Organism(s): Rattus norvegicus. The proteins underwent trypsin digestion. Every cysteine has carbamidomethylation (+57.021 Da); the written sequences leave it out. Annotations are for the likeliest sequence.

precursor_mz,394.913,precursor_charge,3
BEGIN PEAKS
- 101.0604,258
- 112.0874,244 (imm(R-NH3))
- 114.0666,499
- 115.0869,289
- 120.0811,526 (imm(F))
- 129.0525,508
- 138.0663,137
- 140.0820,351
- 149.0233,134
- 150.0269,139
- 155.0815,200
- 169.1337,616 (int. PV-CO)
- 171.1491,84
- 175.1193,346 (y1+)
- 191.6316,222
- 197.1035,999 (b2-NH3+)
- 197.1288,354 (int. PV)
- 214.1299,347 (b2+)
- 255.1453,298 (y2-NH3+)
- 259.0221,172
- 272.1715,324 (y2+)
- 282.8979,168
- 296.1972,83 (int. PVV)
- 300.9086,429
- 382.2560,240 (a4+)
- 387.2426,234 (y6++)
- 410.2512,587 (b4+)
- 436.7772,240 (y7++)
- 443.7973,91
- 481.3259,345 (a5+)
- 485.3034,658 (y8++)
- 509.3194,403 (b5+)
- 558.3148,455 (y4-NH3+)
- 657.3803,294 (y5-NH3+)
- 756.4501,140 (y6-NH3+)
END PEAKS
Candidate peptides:
1. GRPVVVFRPR	firm
PTMs: none | Formula: C54H91N19O11 | Cleavages seen: 6 of 9